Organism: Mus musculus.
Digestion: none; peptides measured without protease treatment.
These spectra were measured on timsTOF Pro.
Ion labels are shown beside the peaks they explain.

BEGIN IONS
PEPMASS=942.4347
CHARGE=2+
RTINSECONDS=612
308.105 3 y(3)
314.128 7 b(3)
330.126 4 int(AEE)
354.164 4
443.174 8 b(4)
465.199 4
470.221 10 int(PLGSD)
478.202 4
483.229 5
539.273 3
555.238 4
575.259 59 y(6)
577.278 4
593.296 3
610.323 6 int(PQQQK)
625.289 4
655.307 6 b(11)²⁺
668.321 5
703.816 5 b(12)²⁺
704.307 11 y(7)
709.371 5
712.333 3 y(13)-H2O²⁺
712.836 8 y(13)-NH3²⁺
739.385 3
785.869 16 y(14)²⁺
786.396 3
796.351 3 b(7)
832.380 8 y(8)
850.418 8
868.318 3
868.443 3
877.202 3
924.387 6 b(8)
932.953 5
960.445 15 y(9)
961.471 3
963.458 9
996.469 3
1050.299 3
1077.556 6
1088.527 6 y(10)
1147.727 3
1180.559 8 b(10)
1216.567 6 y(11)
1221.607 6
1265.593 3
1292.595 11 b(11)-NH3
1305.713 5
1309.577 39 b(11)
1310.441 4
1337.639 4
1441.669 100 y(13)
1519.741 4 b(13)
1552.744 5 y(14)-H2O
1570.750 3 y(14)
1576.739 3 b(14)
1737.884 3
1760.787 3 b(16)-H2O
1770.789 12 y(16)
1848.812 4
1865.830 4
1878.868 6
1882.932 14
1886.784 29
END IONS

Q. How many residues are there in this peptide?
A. The peptide has 17 residues.

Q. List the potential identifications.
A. (ac)-AAEEPQQQKQEPLGSDS - 0.99

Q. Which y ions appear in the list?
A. y3, y6, y7, y8, y9, y10, y11, y13, y14 and y16.